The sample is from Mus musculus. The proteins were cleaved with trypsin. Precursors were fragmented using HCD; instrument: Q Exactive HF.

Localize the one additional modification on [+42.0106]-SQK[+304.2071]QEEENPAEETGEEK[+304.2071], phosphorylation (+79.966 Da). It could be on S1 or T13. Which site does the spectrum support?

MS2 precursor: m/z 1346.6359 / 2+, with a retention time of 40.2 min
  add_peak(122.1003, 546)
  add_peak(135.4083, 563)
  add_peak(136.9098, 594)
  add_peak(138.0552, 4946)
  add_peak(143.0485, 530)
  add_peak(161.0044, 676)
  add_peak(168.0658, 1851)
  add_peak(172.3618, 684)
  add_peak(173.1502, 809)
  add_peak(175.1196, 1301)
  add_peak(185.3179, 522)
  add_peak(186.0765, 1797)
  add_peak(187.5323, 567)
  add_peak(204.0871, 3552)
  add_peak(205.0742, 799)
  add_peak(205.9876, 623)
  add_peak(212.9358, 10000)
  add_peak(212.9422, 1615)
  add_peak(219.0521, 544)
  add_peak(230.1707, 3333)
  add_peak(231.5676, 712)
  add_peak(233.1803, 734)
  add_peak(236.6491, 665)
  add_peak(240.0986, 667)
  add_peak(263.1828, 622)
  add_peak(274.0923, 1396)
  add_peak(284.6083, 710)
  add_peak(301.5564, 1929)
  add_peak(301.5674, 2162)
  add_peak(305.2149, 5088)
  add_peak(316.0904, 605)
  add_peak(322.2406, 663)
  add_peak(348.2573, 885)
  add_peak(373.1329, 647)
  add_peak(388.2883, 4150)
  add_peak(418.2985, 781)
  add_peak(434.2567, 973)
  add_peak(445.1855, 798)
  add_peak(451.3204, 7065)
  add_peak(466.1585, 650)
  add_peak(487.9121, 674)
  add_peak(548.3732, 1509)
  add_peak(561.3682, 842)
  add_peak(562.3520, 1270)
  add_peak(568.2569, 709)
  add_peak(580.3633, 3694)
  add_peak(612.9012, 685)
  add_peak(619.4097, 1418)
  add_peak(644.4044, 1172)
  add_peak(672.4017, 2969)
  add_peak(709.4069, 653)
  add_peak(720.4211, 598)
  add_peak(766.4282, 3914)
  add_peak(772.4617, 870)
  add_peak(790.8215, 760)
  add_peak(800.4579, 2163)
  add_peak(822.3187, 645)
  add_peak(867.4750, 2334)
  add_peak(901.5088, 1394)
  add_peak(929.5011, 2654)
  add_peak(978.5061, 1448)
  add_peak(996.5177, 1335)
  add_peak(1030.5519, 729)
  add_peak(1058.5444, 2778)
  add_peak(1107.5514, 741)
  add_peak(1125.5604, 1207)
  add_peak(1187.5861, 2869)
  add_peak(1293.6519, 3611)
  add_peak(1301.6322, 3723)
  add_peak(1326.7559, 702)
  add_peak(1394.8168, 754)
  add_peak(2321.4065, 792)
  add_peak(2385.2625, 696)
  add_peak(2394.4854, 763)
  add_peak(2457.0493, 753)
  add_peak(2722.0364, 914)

The observation of y5 at 867.4750, y6 at 996.5177 and y9 at 1293.6519 is consistent with S1 and inconsistent with T13. The site turns out to be S1: [+42.0106]-S[+79.9663]QK[+304.2071]QEEENPAEETGEEK[+304.2071].

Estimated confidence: near certain
Annotation: b2-H3PO4 (240.0986) | tag ion (305.2149) | int(EEN) (373.1329) | y1 (451.3204) | y2-H2O (562.3520) | y2 (580.3633) | b3-H3PO4 (672.4017) | y3 (709.4069) | y4 (766.4282) | b4-H3PO4 (800.4579) | y5 (867.4750) | b5-H3PO4 (929.5011) | y6-H2O (978.5061) | y6 (996.5177) | b6-H3PO4 (1058.5444) | y7-H2O (1107.5514) | y7 (1125.5604) | b7-H3PO4 (1187.5861) | y9 (1293.6519) | b8-H3PO4 (1301.6322)